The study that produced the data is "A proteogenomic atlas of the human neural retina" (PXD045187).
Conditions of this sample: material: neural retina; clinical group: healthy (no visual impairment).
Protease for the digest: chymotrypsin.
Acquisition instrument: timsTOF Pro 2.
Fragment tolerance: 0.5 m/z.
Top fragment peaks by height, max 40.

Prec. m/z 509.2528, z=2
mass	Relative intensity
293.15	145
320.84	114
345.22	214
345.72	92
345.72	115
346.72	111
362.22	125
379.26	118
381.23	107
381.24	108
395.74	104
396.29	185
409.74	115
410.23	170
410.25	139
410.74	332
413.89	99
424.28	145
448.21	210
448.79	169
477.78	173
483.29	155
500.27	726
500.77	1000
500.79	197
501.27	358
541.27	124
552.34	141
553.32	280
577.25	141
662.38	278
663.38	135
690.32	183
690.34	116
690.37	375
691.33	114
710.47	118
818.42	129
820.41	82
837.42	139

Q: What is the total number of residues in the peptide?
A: Its length is 8 residues.

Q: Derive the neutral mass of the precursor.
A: (m/z − 1.00728) × 2 = 1016.491 Da.

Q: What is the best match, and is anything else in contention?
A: QAKLEHEY
ID confidence: secure

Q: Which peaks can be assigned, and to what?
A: 293.15 is y2-H2O, 424.28 is b4-NH3, 448.21 is y3, 500.27 is parent-H2O(2+), 552.34 is b5-H2O, 553.32 is b5-NH3, 577.25 is y4, 690.37 is y5, 691.33 is y5 M+1, 818.42 is y6

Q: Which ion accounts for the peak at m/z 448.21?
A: It is y3 at m/z 448.21: the last 3 residues (HEY), charge 1+.